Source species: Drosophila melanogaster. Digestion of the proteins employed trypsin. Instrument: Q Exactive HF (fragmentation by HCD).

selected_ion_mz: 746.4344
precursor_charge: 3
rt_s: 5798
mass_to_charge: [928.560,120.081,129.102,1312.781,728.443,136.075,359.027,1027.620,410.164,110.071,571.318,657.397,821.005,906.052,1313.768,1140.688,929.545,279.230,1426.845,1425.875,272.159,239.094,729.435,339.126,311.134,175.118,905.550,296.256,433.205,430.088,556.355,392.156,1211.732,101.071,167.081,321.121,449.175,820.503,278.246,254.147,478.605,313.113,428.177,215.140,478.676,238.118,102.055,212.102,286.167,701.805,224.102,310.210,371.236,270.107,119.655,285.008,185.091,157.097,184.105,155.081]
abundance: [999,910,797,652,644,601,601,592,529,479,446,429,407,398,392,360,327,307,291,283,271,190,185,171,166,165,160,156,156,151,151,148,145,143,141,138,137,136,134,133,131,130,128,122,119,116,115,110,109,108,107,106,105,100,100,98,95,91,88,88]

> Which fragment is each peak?
y1 at 175.12, y3 at 371.24, y5 at 556.36, y6 at 657.40, y7 at 728.44, y9 at 928.56, y10 at 1027.62, y11 at 1140.69, y12 at 1211.73, y13 at 1312.78, y14 at 1425.88, y16++ at 820.50, y18++ at 905.55, b3 at 270.11, b5 at 428.18, b4-H2O at 339.13, b5-H2O at 410.16, internal GIT-H2O at 254.15, internal GIT at 272.16

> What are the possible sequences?
DGPSAGITIITALVSLATGKPVR
Chance of being right: 0.99

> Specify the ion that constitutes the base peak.
Ion: y9. m/z: 928.560. Corresponds to the last 9 residues (SLATGKPVR), charge 1+.

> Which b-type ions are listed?
b3 and b5.